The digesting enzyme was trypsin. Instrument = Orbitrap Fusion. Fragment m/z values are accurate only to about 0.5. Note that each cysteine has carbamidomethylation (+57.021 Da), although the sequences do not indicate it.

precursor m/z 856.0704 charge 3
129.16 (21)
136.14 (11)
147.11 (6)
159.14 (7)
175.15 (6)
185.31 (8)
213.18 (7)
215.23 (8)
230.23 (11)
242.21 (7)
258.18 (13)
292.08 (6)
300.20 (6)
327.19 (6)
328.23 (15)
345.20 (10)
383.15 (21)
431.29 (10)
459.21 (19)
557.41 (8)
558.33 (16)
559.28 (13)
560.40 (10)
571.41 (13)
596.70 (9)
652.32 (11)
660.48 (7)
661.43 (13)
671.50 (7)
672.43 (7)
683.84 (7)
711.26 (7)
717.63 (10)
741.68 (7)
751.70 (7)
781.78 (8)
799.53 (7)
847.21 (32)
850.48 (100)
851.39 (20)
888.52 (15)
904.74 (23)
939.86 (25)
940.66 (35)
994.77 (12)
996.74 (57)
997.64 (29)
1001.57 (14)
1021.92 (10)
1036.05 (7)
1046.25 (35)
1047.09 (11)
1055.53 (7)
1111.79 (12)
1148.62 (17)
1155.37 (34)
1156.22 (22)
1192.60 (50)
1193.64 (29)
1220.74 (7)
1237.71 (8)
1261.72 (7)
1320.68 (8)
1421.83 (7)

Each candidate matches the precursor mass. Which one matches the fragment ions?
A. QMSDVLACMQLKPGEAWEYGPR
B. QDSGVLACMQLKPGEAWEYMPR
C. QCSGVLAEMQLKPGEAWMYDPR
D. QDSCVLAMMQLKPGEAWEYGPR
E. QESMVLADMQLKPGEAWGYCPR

E; QESMVLADMQLKPGEAWGYCPR. In terms of matched b and y ions, the counts are 4 for A, 3 for B, 3 for C, 4 for D and 18 for E.

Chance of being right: 0.99
Fragment ions: p-H2O+++ = 850.48, y17++ = 996.74, y10 = 1192.60, y18++ = 1046.25, y20++ = 1155.37, y14++ = 847.21, y10 13C = 1193.64, y16++ = 939.86, y15++ = 904.74, b4-NH3 = 459.21, b5-NH3 or b10-H2O++ = 558.33, b3-NH3 = 328.23, b2 = 258.18, y19++ = 1111.79, imm. Y = 136.14, a2 = 230.23, y5 = 652.32, y12++ = 717.63, b3 = 345.20, y10++ = 596.70, y11 = 1320.68, y13++ = 781.78, y19+++ = 741.68, imm. W = 159.14, y1 = 175.15